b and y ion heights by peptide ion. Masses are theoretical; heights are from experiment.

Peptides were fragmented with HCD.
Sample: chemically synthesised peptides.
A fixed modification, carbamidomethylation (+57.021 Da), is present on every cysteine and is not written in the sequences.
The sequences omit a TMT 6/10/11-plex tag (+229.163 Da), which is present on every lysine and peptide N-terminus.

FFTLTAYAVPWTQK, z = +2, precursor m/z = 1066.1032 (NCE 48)
1. 376.28 [3501] y1
2. 377.24 [10000] b1
3. 504.33 [1899] y2
4. 524.31 [6001] b2
5. 605.38 [2100] y3
6. 625.35 [6699] b3
7. 738.44 [3201] b4
8. 791.46 [600] y4
9. 839.49 [3501] b5
10. 888.51 [1500] y5
11. 910.52 [2400] b6
12. 1073.59 [1000] b7
13. 1144.62 [200] b8

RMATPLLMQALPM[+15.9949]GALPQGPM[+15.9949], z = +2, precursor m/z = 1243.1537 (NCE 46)
1. 166.05 [3101] y1
2. 263.11 [10000] y2
3. 320.13 [6401] y3
4. 386.27 [1899] b1
5. 448.19 [500] y4
6. 545.24 [2100] y5
7. 588.35 [300] b3
8. 671.88 [800] b10^2+
9. 689.40 [500] b4
10. 899.53 [1100] b6
11. 1012.62 [1100] b7
12. 1143.66 [700] b8
13. 1271.72 [500] b9
14. 1342.75 [400] b10

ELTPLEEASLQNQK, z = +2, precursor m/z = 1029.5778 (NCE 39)
1. 359.21 [10000] b1
2. 376.28 [4199] y1
3. 472.30 [8701] b2
4. 504.33 [2600] y2
5. 573.34 [9502] b3
6. 618.38 [3701] y3
7. 746.44 [3101] y4
8. 783.48 [1300] b5
9. 859.52 [1200] y5
10. 912.52 [1400] b6
11. 946.55 [2000] y6
12. 1017.59 [1500] y7
13. 1041.57 [1200] b7
14. 1112.60 [900] b8
15. 1146.63 [900] y8
16. 1199.64 [900] b9
17. 1275.67 [800] y9
18. 1440.78 [600] b11
19. 1485.81 [2100] y11

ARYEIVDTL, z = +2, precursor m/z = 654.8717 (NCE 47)
1. 132.10 [1500] y1
2. 233.15 [1100] y2
3. 301.21 [1100] b1
4. 375.21 [10000] b4^2+
5. 431.75 [1100] b5^2+
6. 457.31 [700] b2
7. 481.29 [500] b6^2+
8. 538.80 [1000] b7^2+
9. 560.33 [200] y5
10. 620.37 [200] b3
11. 689.37 [100] y6
12. 749.41 [1600] b4
13. 862.50 [400] b5
14. 1076.59 [200] b7

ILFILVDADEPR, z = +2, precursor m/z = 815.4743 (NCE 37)
1. 175.12 [1400] y1
2. 272.17 [10000] y2
3. 343.25 [4600] b1
4. 401.21 [3601] y3
5. 456.34 [3899] b2
6. 516.24 [200] y4
7. 587.28 [4600] y5
8. 603.41 [4199] b3
9. 702.31 [400] y6
10. 716.49 [3501] b4
11. 801.37 [700] y7
12. 829.57 [2800] b5
13. 914.46 [1500] y8
14. 928.64 [1100] b6
15. 1027.54 [1200] y9
16. 1043.67 [1801] b7
17. 1114.71 [300] b8
18. 1174.61 [1899] y10
19. 1229.73 [1500] b9
20. 1287.69 [2800] y11
21. 1358.78 [700] b10

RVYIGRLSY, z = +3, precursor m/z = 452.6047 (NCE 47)
1. 182.08 [9268] y1
2. 193.64 [10000] b1^2+
3. 243.17 [854] b2^2+
4. 269.11 [3416] y2
5. 324.71 [4512] b3^2+
6. 381.25 [1219] b4^2+
7. 386.27 [3538] b1
8. 409.76 [4023] b5^2+
9. 485.34 [1708] b2
10. 595.32 [9756] y5
11. 648.40 [3049] b3
12. 708.40 [8535] y6
13. 761.49 [1342] b4
14. 818.51 [5366] b5
15. 871.47 [2439] y7
16. 970.54 [1830] y8

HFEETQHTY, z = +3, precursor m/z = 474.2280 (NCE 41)
1. 182.08 [1000] y1
2. 184.12 [900] b1^2+
3. 257.65 [400] b2^2+
4. 283.13 [400] y2
5. 322.17 [1100] b3^2+
6. 367.23 [10000] b1
7. 386.70 [900] b4^2+
8. 420.19 [400] y3
9. 437.22 [300] b5^2+
10. 514.30 [1899] b2
11. 643.34 [1600] b3
12. 772.38 [1200] b4
13. 873.43 [500] b5
14. 1001.49 [200] b6

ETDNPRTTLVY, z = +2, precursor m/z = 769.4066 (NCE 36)
1. 182.08 [700] y1
2. 281.15 [600] y2
3. 359.21 [2300] b1
4. 460.26 [900] b2
5. 471.75 [1700] b6^2+
6. 572.79 [1000] b8^2+
7. 575.29 [10000] b3
8. 629.34 [2600] b9^2+
9. 678.87 [2500] b10^2+
10. 689.33 [7998] b4
11. 786.38 [600] b5
12. 849.48 [3601] y7
13. 963.53 [8599] y8
14. 1078.55 [900] y9
15. 1179.60 [3000] y10
16. 1257.66 [300] b9

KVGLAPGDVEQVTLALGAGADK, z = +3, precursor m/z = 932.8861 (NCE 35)
1. 343.75 [100] b2^2+
2. 372.26 [200] b3^2+
3. 376.28 [4199] y1
4. 428.80 [500] b4^2+
5. 464.32 [1400] b5^2+
6. 491.30 [1200] y2
7. 562.34 [800] y3
8. 587.43 [500] b1
9. 598.87 [7202] b8^2+
10. 619.36 [3301] y4
11. 648.41 [2100] b9^2+
12. 686.50 [400] b2
13. 690.40 [1700] y5
14. 712.93 [5000] b10^2+
15. 743.52 [400] b3
16. 747.42 [8599] y6
17. 776.96 [10000] b11^2+
18. 826.49 [4099] b12^2+
19. 856.60 [1400] b4
20. 860.50 [4399] y7
21. 877.02 [4299] b13^2+
22. 927.64 [4299] b5
23. 931.54 [3899] y8
24. 969.08 [1600] b15^2+
25. 1044.63 [1600] y9
26. 1145.67 [2700] y10
27. 1196.74 [1400] b8
28. 1244.74 [700] y11
29. 1295.81 [700] b9
30. 1372.80 [200] y12
31. 1424.85 [1300] b10
32. 1501.84 [200] y13
33. 1552.91 [600] b11